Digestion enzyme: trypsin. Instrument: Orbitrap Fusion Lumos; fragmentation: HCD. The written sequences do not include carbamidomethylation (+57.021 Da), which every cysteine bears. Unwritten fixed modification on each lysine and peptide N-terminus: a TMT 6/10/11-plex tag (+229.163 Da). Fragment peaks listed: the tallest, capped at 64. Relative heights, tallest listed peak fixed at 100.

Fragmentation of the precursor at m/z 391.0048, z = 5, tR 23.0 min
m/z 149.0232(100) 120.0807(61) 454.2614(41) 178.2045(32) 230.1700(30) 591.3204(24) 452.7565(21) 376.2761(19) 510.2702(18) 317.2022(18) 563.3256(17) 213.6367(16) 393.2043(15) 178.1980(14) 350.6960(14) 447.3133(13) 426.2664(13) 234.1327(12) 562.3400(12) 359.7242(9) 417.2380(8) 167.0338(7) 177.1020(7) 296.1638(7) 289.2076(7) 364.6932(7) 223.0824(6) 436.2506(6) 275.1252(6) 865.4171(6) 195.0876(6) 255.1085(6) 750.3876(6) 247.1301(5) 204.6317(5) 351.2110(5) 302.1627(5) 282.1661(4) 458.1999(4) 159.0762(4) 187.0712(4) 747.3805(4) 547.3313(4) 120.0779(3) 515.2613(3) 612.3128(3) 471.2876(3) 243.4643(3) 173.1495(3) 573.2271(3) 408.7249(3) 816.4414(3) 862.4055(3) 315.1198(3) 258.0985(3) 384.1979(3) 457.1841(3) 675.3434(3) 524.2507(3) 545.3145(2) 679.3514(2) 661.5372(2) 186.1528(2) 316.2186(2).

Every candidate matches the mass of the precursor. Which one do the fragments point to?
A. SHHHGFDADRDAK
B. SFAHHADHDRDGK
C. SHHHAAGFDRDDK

Select A (SHHHGFDADRDAK).

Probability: 99%
What each peak is: 120.0807 = F immonium, 454.2614 = b2, 230.1700 = tag ion, 591.3204 = b3, 452.7565 = y6(2+), 376.2761 = y1, 510.2702 = y7(2+), 317.2022 = b1, 563.3256 = a3, 393.2043 = b5(2+), 447.3133 = y2, 426.2664 = a2, 562.3400 = y3, 359.7242 = y4(2+), 417.2380 = y5(2+), 296.1638 = b3(2+), 289.2076 = a1, 364.6932 = b4(2+), 436.2506 = b2-18, 275.1252 = internal HH, 195.0876 = internal HG, 247.1301 = internal HH-28, 351.2110 = y4-17(2+), 458.1999 = internal DADR, 159.0762 = internal DA-28, 187.0712 = internal DA, 612.3128 = y9(2+), 243.4643 = b4(3+), 408.7249 = y5-17(2+), 816.4414 = y5-17, 384.1979 = b5-18(2+), 457.1841 = internal HGFD, 524.2507 = b7(2+), 545.3145 = y3-17